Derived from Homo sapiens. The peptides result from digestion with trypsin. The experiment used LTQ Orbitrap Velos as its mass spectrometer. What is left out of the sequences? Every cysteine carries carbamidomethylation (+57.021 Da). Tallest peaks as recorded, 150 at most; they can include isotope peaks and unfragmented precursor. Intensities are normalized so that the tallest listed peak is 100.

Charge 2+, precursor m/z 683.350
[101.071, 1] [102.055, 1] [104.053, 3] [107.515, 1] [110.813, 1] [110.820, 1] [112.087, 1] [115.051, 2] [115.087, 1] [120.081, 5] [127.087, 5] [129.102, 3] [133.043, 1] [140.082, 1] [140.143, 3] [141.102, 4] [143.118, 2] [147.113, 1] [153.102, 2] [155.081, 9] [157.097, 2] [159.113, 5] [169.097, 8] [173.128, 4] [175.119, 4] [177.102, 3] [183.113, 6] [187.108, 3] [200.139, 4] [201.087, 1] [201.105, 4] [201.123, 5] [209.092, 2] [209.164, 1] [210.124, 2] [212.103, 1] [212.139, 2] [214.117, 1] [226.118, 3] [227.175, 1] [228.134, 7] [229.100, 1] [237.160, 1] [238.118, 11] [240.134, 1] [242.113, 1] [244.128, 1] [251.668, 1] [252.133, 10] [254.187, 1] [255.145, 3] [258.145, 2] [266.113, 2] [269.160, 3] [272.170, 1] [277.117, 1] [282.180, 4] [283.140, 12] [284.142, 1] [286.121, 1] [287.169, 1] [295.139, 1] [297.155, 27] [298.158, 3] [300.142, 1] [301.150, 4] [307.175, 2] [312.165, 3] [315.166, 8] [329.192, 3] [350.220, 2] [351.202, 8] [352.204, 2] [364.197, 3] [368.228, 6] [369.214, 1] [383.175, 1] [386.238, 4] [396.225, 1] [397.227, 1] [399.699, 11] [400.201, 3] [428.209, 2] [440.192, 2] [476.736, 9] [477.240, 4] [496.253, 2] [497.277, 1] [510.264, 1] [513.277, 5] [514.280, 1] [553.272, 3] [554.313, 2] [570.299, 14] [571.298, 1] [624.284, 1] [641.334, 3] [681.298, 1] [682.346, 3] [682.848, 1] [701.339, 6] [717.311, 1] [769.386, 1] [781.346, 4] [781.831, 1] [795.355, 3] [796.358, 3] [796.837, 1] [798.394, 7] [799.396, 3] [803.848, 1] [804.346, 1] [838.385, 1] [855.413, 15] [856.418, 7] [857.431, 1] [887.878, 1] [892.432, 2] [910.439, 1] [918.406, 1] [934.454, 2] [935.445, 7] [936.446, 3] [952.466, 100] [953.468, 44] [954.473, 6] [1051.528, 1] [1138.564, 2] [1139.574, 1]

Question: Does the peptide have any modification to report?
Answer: Nope.

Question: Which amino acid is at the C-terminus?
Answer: Arginine (R).

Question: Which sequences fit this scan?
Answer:
- GGISVPGPMGPSGPR (confidence 0.99)

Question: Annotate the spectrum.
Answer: [(104.053, "M immonium"), (112.087, "R-NH3 immonium"), (115.051, "b(2)"), (127.087, "internal PG-CO"), (155.081, "internal PG"), (159.113, "internal SV-CO"), (169.097, "internal SV-H2O"), (173.128, "internal IS-CO"), (175.119, "y(1)"), (183.113, "internal IS-H2O"), (187.108, "internal SV"), (200.139, "a(3)"), (201.105, "internal PM-CO"), (201.123, "internal IS"), (210.124, "b(3)-H2O"), (228.134, "b(3)"), (229.100, "internal PM"), (240.134, "internal GIS-H2O"), (242.113, "internal GPS"), (252.133, "internal PGP"), (255.145, "y(2)-NH3"), (258.145, "internal GIS"), (272.170, "y(2)"), (286.121, "internal GPM"), (287.169, "a(4)"), (297.155, "b(4)-H2O"), (298.158, "b(4)-H2O isotope"), (312.165, "y(3)-NH3"), (315.166, "b(4)"), (329.192, "y(3)"), (351.202, "internal VPGP"), (352.204, "internal VPGP isotope"), (383.175, "internal PGPM"), (396.225, "b(5)-H2O"), (399.699, "y(8)++"), (400.201, "y(8)++ isotope"), (428.209, "y(9)++"), (440.192, "internal PGPMG"), (476.736, "y(10)++"), (477.240, "y(10)++ isotope"), (496.253, "y(5)-NH3"), (513.277, "y(5)"), (514.280, "y(5) isotope"), (553.272, "y(6)-NH3"), (570.299, "y(6)"), (571.298, "y(6) isotope"), (701.339, "y(7)"), (798.394, "y(8)"), (799.396, "y(8) isotope"), (838.385, "y(9)-NH3"), (855.413, "y(9)"), (856.418, "y(9) isotope"), (934.454, "y(10)-H2O"), (935.445, "y(10)-NH3"), (936.446, "y(10)-NH3 isotope"), (952.466, "y(10)"), (953.468, "y(10) isotope"), (954.473, "y(10) 2nd isotope"), (1051.528, "y(11)"), (1138.564, "y(12)"), (1139.574, "y(12) isotope")]

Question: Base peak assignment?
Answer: The peak at m/z 952.466 is assigned to y(10), which represents the last 10 residues (PGPMGPSGPR), charge 1+.

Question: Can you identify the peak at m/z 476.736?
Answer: You are looking at y(10)++ at m/z 476.736, which corresponds to the last 10 residues (PGPMGPSGPR), charge 2+.